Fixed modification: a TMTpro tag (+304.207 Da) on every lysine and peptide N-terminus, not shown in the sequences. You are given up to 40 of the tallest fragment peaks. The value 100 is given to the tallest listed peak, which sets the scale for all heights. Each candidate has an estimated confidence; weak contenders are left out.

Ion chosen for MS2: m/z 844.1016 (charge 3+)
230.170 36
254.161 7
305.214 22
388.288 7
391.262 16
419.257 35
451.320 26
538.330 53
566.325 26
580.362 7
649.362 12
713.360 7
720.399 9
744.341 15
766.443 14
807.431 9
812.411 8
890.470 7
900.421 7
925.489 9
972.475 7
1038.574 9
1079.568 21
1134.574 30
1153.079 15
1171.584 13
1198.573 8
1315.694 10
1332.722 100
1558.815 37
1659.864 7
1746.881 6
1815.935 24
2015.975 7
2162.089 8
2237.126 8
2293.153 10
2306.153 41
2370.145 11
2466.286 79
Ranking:
1. NFM[Oxidation]ASTPEPRPSEWEK (99%)
Chemical formula: C100[13C]14H174N24[15N]4O34S
Calculated monoisotopic mass: 2529.2819 Da
Share of listed intensity explained: 61%
Protein match: Band 4.1-like protein 2 (Epb41l2, O70318)
Order not fixed by the main ion series: P7-E8, P9-R10, P11-E13
Peaks accounted for:
- int. PR, 254.161
- tag ion, 305.214
- a1, 391.262
- b1, 419.257
- y1, 451.320
- a2, 538.330
- b2, 566.325
- y2, 580.362
- b3-CH4SO, 649.362
- b3, 713.360
- b4-CH4SO, 720.399
- y3, 766.443
- b5-CH4SO, 807.431
- b6, 972.475
- y6, 1079.568
- b8-CH4SO, 1134.574
- b8, 1198.573
- y8-NH3, 1315.694
- y8, 1332.722
- y10, 1558.815
- y11, 1659.864
- y12, 1746.881
- b15-CH4SO, 2015.975

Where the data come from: The sample comes from Mus musculus. Experimental condition: strain: C57BL/6J; genotype: wild type; mixed in run: ages 6, 15, 24 and 30 months. The protease used was trypsin. Measurements were performed with Orbitrap Fusion Lumos as the instrument.